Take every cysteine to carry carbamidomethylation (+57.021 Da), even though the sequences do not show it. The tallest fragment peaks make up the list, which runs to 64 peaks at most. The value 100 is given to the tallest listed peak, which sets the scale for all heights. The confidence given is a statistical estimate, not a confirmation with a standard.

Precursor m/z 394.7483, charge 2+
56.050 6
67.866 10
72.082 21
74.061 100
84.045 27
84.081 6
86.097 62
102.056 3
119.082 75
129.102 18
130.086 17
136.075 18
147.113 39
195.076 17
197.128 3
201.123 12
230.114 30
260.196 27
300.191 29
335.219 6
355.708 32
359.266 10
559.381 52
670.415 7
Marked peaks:
147.113 y1
260.196 y2
359.266 y3
559.381 y5
230.114 b2
129.102 y1-H2O
130.086 y1-NH3
670.415 y6-NH3
335.219 y6-H2O(2+)
74.061 a1
201.123 internal SI
300.191 internal SIV
72.082 immonium V
84.045 immonium Q-NH3
84.081 immonium K-NH3
86.097 immonium L/I
Proposed peptide: TQSIVIK 98%
Chemical formula: C35H65N9O11 | Theoretical neutral mass: 787.4804 Da | Matched intensity: 74% | Bond coverage: 4 of 6 | From protein: Chaperone protein DnaK (dnaK, Q88DU2) | Location: 496-502 | Precursor neutral mass: 787.482 Da | Order taken from the database: T1-Q2, S3-I4

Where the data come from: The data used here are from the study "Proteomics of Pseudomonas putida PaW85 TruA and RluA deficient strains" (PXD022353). The sample under study is from Pseudomonas putida KT2440. Conditions of this sample: strain: PaW85 (KT2440 isogenic); material: whole cells; genotype: truA deletion; medium: M9 glucose + casamino acids; time: mid-log phase. Protein cleavage by trypsin. The spectra were recorded on LTQ Orbitrap XL.